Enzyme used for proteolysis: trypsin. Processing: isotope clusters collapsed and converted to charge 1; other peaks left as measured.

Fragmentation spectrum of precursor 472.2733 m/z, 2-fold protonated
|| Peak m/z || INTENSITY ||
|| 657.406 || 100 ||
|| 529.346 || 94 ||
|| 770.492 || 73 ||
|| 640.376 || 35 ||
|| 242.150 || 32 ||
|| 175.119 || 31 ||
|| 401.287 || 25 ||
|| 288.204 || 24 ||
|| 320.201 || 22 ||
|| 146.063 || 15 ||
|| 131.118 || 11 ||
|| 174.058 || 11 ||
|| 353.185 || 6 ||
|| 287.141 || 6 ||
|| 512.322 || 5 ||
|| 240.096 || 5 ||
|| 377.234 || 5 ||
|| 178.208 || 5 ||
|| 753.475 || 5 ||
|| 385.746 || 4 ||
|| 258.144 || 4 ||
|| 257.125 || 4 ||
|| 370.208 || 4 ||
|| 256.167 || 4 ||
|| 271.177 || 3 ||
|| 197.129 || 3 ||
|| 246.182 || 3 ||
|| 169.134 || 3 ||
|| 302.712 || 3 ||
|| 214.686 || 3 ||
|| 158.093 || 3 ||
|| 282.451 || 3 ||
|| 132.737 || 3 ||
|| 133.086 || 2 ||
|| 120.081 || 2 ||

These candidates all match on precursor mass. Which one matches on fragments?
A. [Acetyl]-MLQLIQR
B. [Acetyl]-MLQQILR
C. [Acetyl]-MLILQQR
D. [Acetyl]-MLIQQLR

B fits best. Matched fragment ions of the b and y series: 7 for A, 9 for B, 6 for C and 7 for D.

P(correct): 99%
Labelled peaks: 657.406 (y5), 529.346 (y4), 770.492 (y6), 640.376 (y5-NH3), 242.150 (internal-LQ), 175.119 (y1), 401.287 (y3), 288.204 (y2), 146.063 (a1), 174.058 (b1), 287.141 (b2), 512.322 (y4-NH3), 377.234 (y6-NH3(2+)), 385.746 (y6(2+)), 257.125 (internal-QQ), 370.208 (internal-LQQ), 271.177 (y2-NH3), 158.093 (y1-NH3)